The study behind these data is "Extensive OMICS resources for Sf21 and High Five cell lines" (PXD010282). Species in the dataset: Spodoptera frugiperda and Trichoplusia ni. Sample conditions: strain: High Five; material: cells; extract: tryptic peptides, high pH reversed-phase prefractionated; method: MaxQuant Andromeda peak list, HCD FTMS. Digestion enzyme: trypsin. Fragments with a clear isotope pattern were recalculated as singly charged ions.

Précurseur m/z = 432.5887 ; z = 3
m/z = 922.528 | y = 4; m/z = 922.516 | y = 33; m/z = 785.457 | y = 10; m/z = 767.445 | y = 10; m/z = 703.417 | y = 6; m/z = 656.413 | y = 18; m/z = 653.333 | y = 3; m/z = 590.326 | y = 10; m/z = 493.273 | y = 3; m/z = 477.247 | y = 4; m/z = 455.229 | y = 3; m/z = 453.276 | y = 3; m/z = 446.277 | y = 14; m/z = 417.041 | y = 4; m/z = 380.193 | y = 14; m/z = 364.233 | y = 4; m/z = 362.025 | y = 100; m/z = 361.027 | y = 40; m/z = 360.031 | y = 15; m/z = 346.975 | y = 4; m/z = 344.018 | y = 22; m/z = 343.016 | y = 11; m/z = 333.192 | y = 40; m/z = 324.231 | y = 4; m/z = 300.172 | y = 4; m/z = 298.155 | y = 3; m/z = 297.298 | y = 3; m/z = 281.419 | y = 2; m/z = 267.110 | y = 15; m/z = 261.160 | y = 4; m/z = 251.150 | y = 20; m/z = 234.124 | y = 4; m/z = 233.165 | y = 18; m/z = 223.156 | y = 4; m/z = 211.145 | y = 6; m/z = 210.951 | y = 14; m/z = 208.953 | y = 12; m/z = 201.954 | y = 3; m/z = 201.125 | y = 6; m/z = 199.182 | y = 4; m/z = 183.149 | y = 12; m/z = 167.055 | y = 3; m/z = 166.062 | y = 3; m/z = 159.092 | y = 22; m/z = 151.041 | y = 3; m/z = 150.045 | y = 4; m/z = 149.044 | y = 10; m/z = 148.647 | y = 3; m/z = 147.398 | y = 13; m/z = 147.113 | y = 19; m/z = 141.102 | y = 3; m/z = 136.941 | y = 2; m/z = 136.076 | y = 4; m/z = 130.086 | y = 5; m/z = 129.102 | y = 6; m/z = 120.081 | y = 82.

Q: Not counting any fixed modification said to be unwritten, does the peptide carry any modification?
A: Nope.

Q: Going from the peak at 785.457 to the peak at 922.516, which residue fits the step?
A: The residue matching the gap of 137.059 is histidine (H), residue mass 137.059.

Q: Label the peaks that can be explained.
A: 120.081 [F immonium], 129.102 [y1-H2O], 130.086 [y1-NH3], 147.113 [y1], 159.092 [W immonium], 233.165 [a2], 261.160 [b2], 324.231 [PII internal], 333.192 [y2], 364.233 [LLH internal], 380.193 [LHE internal], 446.277 [y3], 477.247 [LHEP internal], 493.273 [LLHE internal], 656.413 [y5], 767.445 [y6-H2O], 785.457 [y6], 922.516 [y7]

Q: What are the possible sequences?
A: FLLHEPIIWK
Assignment confidence: very high, 99%
Competing matches: n/a

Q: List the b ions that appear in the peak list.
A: b2.

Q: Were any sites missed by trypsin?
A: Missed cleavages: none.

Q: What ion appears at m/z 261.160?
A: m/z 261.160 = b2; the first 2 residues (FL), charge 1+.

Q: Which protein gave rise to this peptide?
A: Pescadillo homolog (SFRICE_015315, A0A2H1VIK2, Spodoptera frugiperda), residues 72 to 81; the same sequence is also encoded elsewhere (other genes: 2).